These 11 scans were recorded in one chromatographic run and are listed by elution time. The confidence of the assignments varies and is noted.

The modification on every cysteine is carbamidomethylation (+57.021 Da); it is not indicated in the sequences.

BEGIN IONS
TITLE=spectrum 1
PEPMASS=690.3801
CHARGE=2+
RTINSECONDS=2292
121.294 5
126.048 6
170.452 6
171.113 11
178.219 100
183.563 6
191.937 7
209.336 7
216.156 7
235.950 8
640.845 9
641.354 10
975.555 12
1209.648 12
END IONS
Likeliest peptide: VAAYDKLEK(gg)TK 0.50 / VAAYDK(gg)LEKTK 0.35
Protein: Myosin-9 (MYH9, P35579)
Peak identities (first sequence):
- 171.113: b2
- 640.845: y10++
- 975.555: y7
- 1209.648: y9

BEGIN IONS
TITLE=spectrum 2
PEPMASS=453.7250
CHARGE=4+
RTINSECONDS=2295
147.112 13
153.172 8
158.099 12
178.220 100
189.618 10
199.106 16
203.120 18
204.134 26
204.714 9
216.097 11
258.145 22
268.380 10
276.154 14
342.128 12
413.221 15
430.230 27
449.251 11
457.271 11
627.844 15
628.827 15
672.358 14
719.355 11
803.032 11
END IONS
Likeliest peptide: NEQGEPEDLKK(gg)PEGK 0.75 / NEQGEPEDLK(gg)KPEGK 0.15
Protein: E3 ubiquitin-protein ligase RNF213 (RNF213, Q63HN8)
Peak identities (first sequence):
- 147.112: y1
- 204.134: y2
- 216.097: a2
- 342.128: PED internal
- 430.230: y4
- 457.271: y7++
- 627.844: y10++
- 672.358: y5

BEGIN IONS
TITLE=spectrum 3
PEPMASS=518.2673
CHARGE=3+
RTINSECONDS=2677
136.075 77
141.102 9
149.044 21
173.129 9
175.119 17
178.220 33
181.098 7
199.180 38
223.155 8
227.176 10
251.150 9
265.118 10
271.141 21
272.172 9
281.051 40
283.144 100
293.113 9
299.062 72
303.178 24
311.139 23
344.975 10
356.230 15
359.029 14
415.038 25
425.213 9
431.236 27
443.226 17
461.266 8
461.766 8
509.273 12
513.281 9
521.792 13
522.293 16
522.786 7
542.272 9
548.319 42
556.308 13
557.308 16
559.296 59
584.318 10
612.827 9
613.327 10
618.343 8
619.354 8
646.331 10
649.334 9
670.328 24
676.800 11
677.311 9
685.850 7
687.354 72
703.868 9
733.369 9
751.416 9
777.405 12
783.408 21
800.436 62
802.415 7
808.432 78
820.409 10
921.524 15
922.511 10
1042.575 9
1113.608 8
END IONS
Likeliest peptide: FYEAK(gg)LQQQQR 0.99
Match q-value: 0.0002 | Protein: Pericentriolar material 1 protein (PCM1, Q15154)
Peak identities:
- 136.075: immonium Y
- 175.119: y1
- 265.118: YE-CO internal
- 283.144: a2
- 293.113: YE internal
- 303.178: y2
- 311.139: b2
- 356.230: K(gg)L internal
- 425.213: b6-NH3++
- 431.236: y3
- 443.226: EAK(gg) internal
- 513.281: y7-NH3++
- 521.792: y7++
- 522.293: y7++ 13C
- 542.272: y4-NH3
- 556.308: EAK(gg)L internal
- 557.308: y8++
- 559.296: y4
- 612.827: y9-H2O++
- 613.327: y9-H2O++ 13C
- 670.328: y5-NH3
- 687.354: y5
- 783.408: y6-NH3
- 800.436: y6
- 1042.575: y7
- 1113.608: y8

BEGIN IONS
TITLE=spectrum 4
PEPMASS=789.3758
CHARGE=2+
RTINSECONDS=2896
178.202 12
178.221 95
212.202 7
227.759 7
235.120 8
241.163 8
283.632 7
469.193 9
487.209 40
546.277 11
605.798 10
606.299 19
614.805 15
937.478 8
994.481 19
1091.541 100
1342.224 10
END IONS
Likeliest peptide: WYHPGCFVK(gg)NR 0.90
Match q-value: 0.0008 | Protein: Poly [ADP-ribose] polymerase 1 (PARP1, P09874)
Peak identities:
- 235.120: HP internal
- 469.193: b3-H2O
- 487.209: b3
- 546.277: y8++
- 606.299: y9-NH3++
- 614.805: y9++
- 937.478: y6
- 994.481: y7
- 1091.541: y8

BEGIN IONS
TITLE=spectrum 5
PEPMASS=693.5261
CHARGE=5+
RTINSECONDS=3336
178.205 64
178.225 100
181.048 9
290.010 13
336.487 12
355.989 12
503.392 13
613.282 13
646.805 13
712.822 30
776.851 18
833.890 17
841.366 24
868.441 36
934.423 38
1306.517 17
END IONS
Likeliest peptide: QIQNMEQK(gg)GKPTGEVEEMTEKPEMTAEEK 0.30 / QIQNMEQKGK(gg)PTGEVEEMTEKPEMTAEEK 0.30
Peak identities (first sequence):
- 613.282: PTGEVE internal
- 646.805: y11++
- 776.851: y13++
- 833.890: b14-NH3++
- 841.366: y14++
- 934.423: y8

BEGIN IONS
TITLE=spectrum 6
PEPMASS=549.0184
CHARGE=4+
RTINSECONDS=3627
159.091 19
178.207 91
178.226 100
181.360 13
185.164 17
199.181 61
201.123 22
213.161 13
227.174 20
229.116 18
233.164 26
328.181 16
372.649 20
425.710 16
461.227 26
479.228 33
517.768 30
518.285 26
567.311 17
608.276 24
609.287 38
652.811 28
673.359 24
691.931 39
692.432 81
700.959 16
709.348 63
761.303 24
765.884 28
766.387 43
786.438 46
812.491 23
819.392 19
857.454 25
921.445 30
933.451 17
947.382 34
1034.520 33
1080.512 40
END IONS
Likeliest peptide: WKDSDEADLVLAK(gg)EANM(ox)K 0.90
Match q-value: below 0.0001 | Protein: Chromobox protein homolog 3 (CBX3, Q13185)
Peak identities:
- 159.091: immonium W
- 372.649: b6-NH3++
- 425.710: y6++
- 461.227: y7++
- 479.228: y4
- 517.768: y8++
- 567.311: y9++
- 608.276: y5
- 761.303: b6
- 857.454: y7-CH4SO
- 921.445: y7
- 947.382: b8
- 1034.520: y8

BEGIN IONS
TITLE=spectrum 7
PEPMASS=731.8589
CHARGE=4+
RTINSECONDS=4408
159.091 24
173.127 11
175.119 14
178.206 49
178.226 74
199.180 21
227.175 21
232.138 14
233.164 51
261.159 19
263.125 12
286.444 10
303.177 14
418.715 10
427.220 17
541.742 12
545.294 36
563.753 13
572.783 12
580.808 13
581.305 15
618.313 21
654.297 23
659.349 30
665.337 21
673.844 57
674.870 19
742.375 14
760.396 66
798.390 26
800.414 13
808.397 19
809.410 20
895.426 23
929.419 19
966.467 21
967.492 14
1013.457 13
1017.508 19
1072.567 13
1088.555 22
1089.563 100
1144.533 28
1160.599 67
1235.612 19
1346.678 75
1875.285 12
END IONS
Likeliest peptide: LFTAHNNMTNYATVWASK(gg)TNLEQR 0.99
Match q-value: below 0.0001 | Protein: ATP-dependent RNA helicase A (DHX9, Q08211)
Peak identities:
- 159.091: immonium W
- 175.119: y1
- 233.164: a2
- 261.159: b2
- 303.177: y2
- 545.294: y4
- 563.753: b10-H2O++
- 580.808: y9++
- 581.305: y9++ 13C
- 654.297: b11++
- 659.349: y5
- 665.337: y10-NH3++
- 673.844: y10++
- 742.375: y6-H2O
- 760.396: y6
- 798.390: b7
- 800.414: y13-H2O++
- 809.410: y13++
- 929.419: b8
- 1013.457: b9-NH3
- 1089.563: y8
- 1144.533: b10
- 1160.599: y9
- 1346.678: y10

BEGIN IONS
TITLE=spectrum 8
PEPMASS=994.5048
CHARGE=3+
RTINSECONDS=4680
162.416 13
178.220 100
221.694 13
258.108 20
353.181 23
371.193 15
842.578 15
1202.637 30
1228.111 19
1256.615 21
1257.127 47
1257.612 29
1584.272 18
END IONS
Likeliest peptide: EQIVGPLESPVEDSLWPYK(gg)GRPENK 0.55
Peak identities:
- 258.108: b2
- 353.181: b3-H2O
- 371.193: b3
- 1202.637: y9
- 1228.111: y20++
- 1256.615: y21++
- 1257.127: y21++ 13C

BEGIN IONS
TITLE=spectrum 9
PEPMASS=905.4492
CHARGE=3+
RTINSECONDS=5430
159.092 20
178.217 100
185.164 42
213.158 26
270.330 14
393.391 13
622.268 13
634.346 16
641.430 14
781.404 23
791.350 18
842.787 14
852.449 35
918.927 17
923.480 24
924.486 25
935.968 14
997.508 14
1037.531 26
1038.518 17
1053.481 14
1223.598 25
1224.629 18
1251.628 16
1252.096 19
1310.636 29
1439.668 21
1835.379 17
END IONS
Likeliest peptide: VISYEEGK(gg)ALAESWNAAFLESSAK 0.90
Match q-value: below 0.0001 | Protein: GTP-binding protein Rheb (RHEB, Q15382)
Peak identities:
- 159.092: immonium W
- 185.164: a2
- 213.158: b2
- 634.346: y6
- 781.404: y7
- 852.449: y8
- 923.480: y9
- 924.486: y9 13C
- 997.508: y18++
- 1037.531: y10
- 1223.598: y11
- 1310.636: y12
- 1439.668: y13

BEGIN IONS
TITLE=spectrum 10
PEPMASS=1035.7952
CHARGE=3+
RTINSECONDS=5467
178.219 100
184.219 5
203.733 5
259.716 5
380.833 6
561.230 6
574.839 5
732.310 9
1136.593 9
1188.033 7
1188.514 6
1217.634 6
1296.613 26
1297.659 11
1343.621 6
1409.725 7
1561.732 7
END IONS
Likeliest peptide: GNK(gg)ACSPCSSQSSSSGICTDFWDLLVK 0.60
Peak identities:
- 732.310: b6
- 1136.593: y9
- 1296.613: y10
- 1409.725: y11

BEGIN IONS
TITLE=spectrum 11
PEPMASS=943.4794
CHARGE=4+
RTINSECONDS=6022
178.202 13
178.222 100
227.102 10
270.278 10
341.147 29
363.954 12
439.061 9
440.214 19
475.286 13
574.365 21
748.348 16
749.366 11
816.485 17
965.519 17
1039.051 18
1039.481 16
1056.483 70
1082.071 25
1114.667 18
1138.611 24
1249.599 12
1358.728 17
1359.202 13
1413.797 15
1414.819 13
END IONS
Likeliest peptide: KEPVGDDESVPENVLSFDDLTADALANLK(gg)VSQIK 0.60
Peak identities:
- 227.102: EP internal
- 341.147: PEN internal
- 440.214: VPEN internal
- 475.286: y4
- 574.365: y5
- 748.348: b14++
- 816.485: y6
- 1056.483: b10
- 1082.071: y19++
- 1114.667: y9
- 1138.611: y20++
- 1413.797: y12

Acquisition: Organism(s): Homo sapiens. Sample details: strain: HEK293T; material: cells; genotype: mysterin ATPase mutant (K2426A/K2775A) overexpression; extract: K-ε-GG ubiquitin remnant peptide enrichment. Proteins were cut into peptides with trypsin. Acquisition: HCD on Orbitrap Fusion Lumos.